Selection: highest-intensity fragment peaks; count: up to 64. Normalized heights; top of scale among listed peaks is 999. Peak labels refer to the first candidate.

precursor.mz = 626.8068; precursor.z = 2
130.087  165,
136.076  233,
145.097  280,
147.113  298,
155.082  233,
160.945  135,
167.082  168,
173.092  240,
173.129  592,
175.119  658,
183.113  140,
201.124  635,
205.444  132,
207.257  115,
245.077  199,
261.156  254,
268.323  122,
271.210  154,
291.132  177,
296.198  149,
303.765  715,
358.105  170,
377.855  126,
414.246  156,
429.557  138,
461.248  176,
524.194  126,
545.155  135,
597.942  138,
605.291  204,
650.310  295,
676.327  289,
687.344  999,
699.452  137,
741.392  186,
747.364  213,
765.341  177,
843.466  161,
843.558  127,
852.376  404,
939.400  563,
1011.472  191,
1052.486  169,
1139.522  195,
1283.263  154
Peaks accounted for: 147.113 = y1 +K; 261.156 = y2 +N; 650.310 = y7; 765.341 = y8 +D; 852.376 = y9 +S; 939.400 = y10 +S; 1052.486 = y11 +L; 1139.522 = y12 +S; 201.124 = b2 +IS; 130.087 = y1-NH3; 183.113 = b2-H2O; 296.198 = b3-H2O; 173.129 = a2
Sequence: ISLSSDSSSGANK (0.99)
Molecular formula: C49H85N15O23; Precursor error: +3.8 ppm; Bond coverage: 8 of 12; From protein: Alpha-1,4 glucan phosphorylase (PYGL, A0A9L0TSV9); Residues: 835-847; Species: Equus caballus; Measured neutral mass: 1251.599 Da; Order taken from the database: S7-A11

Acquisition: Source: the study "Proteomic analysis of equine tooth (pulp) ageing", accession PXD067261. The material is from Equus caballus. Sample details: material: dental pulp of cheek tooth; extract: guanidine hydrochloride extract. Digestion: trypsin. These spectra were measured on Q Exactive HF.